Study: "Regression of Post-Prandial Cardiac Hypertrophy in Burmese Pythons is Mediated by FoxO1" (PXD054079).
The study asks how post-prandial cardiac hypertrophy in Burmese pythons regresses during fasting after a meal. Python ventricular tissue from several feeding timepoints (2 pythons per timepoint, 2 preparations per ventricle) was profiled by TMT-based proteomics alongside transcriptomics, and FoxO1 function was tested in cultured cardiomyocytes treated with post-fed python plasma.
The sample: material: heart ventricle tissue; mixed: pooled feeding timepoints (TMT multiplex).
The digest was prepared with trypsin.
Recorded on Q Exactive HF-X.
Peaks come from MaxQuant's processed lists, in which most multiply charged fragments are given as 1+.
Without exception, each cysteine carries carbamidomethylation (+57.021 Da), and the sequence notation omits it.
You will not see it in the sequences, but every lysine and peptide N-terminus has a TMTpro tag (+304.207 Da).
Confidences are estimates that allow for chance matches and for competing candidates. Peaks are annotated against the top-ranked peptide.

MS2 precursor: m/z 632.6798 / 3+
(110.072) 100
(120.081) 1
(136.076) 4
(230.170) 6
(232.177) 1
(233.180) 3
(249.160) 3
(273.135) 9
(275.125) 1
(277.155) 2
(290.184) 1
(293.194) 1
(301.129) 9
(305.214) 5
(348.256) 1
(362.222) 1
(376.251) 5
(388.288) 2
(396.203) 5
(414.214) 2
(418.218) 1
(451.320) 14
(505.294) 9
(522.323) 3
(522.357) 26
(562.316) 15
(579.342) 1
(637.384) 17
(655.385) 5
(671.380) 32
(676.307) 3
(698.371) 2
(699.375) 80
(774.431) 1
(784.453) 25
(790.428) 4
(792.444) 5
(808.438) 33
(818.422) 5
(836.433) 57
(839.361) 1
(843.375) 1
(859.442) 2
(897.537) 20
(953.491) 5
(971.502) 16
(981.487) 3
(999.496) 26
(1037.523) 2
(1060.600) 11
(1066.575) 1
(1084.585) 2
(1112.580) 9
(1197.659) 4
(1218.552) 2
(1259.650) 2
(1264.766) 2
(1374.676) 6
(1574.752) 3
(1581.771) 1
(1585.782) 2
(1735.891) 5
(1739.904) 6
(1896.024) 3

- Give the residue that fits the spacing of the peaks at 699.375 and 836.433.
  The observed gap, 137.058, agrees with the residue mass of histidine (H), 137.059.

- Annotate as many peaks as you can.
  y1 (451.320) | y2 (522.357) | y3 (637.384) | y4 (784.453) | y5 (897.537) | y6 (1060.600) | y7 (1197.659) | b1 (376.251) | b2 (505.294) | b3 (562.316) | b4 (699.375) | b5 (836.433) | b6 (999.496) | b7 (1112.580) | b8 (1259.650) | b9 (1374.676) | b5-H2O (818.422) | b6-H2O (981.487) | a1 (348.256) | a4 (671.380) | a5 (808.438) | a6 (971.502) | a7 (1084.585) | parent (1896.024) | int. YL-CO (249.160) | int. HY-CO (273.135) | int. HH (275.125) | int. YL (277.155) | int. HY (301.129) | int. HYL (414.214) | immonium H (110.072) | immonium F (120.081) | immonium Y (136.076) | cleaved tag (305.214)

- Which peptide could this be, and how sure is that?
  AEGHHYLFDAK
Confidence: 99%

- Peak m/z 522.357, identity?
  Identity of m/z 522.357: y2 - the last 2 residues (AK), charge 1+.

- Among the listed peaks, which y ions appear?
  y1, y2, y3, y4, y5, y6 and y7.

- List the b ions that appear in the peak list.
  b1, b2, b3, b4, b5, b6, b7, b8 and b9.

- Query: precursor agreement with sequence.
  Calculated m/z: 632.6802; error: -0.6 ppm.